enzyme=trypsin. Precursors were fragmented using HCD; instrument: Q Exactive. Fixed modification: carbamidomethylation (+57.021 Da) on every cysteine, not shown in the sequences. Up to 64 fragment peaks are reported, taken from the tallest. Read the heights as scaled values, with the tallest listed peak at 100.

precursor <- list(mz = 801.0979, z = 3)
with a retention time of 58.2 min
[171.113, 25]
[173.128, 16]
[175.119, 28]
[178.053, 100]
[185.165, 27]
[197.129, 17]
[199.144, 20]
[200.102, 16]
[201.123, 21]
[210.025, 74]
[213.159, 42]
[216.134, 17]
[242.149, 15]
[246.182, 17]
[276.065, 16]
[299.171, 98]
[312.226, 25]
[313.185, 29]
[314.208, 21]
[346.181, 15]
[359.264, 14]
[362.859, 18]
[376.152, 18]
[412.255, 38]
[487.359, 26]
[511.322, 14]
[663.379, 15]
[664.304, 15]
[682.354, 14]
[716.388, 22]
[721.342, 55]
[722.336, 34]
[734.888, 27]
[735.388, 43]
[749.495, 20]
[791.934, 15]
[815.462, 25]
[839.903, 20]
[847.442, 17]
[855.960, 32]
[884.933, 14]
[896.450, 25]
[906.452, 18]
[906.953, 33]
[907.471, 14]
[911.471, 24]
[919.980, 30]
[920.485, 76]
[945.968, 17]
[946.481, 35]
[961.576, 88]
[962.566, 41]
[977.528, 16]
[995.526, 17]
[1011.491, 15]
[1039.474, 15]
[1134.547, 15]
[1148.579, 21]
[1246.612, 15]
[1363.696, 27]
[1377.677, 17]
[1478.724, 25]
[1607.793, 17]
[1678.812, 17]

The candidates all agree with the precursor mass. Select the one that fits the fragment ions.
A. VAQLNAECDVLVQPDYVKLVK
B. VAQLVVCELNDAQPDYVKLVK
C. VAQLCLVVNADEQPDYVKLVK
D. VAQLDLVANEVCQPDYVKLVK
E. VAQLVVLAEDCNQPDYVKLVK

It is E, VAQLVVLAEDCNQPDYVKLVK. Matched b and y fragment ions: 9 for A, 12 for B, 9 for C, 9 for D and 18 for E.

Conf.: 99%
Fragment assignments:
246.182 y2+
359.264 y3+
487.359 y4+
749.495 y6+
961.576 y8+
1363.696 y11+
682.354 y11++
1478.724 y12+
1607.793 y13+
1678.812 y14+
839.903 y14++
896.450 y15++
945.968 y16++
995.526 y17++
171.113 b2+
299.171 b3+
412.255 b4+
511.322 b5+
312.226 internal LVV
313.185 internal AQL
376.152 internal PDY